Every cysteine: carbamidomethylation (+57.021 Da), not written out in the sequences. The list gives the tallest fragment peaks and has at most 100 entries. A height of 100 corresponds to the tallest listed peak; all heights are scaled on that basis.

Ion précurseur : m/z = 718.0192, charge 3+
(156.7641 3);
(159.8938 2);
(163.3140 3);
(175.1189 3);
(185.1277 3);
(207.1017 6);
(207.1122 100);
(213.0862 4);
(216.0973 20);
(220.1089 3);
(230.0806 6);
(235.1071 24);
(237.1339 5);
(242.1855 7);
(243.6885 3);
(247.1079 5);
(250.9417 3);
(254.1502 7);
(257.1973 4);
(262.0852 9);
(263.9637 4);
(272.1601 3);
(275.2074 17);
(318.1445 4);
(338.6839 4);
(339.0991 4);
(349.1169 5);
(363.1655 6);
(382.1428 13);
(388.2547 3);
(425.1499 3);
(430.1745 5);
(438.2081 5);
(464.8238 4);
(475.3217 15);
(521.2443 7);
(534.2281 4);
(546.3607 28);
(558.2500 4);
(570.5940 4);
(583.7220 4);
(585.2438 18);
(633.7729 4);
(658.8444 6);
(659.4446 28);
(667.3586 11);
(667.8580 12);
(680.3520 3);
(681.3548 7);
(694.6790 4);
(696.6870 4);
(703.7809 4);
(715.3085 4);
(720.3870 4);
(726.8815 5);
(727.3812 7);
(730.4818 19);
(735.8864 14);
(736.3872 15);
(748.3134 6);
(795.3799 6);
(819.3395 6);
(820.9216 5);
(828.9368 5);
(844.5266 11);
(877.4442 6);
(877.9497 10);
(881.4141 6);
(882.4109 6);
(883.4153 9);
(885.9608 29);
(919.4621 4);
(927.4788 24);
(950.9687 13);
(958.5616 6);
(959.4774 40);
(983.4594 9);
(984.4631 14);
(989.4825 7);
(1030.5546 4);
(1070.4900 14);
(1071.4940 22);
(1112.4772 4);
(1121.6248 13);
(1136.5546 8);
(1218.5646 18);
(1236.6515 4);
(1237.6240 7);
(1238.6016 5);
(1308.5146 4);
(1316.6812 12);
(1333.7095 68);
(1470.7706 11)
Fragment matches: {"y(2) +KK": 275.2074, "y(4) +SL": 475.3217, "y(5) +A": 546.3607, "y(6) +I": 659.4446, "y(7) +A": 730.4818, "y(8) +N": 844.5266, "y(9) +N": 958.5616, "y(10) +Y": 1121.6248, "y(11) +D": 1236.6515, "y(12) +P": 1333.7095, "y(12)^2+": 667.3586, "y(13) +H": 1470.7706, "y(13)^2+": 735.8864, "y(15)^2+ +SV": 828.9368, "y(16)^2+ +N": 885.9608, "y(17)^2+ +M(+15.99)": 959.4774, "b(2) +AY": 235.1071, "b(3) +M(+15.99)": 382.1428, "b(7)": 819.3395, "y(2)-18": 257.1973, "y(12)-17": 1316.6812, "y(12)-17^2+": 658.8444, "y(13)-18^2+": 726.8815, "y(13)-17^2+": 727.3812, "y(16)-17^2+": 877.4442, "y(17)-64^2+": 927.4788, "y(17)-17^2+": 950.9687, "b(3)-64": 318.1445, "a(2)": 207.1122, "p-64^3+": 696.6870, "AI internal": 185.1277, "PD internal": 213.0862, "VH internal": 237.1339, "LK internal": 242.1855, "IAS-18 internal": 254.1502, "M(+15.99)N internal": 262.0852, "IAS internal": 272.1601, "M(+15.99)NS internal": 349.1169, "YM(+15.99)N internal": 425.1499, "NSVH internal": 438.2081, "y(12)^2+ 13C": 667.8580, "y(13)^2+ 13C": 736.3872, "y(16)-17^2+ 13C": 877.9497}
Ranking:
- AYM(+15.99)NSVHPDYNNAIASLKK	confident
Monoisotopic mass: 2151.0419 Da; Precursor error: -2.8 ppm; Matched intensity: 67%; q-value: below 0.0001; Protein: TPR repeat-containing protein (Fjoh_0488, A5FMN9); Residues: 131-149; Neutral mass: 2151.036 Da

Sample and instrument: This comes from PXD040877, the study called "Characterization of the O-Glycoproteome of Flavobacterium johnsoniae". Sample organism: Flavobacterium johnsoniae UW101. Recorded for this sample: strain: UW101; extract: SDS-PAGE gel bands, trypsin digest. The digestion used trypsin. The spectra were recorded on Orbitrap Fusion Lumos.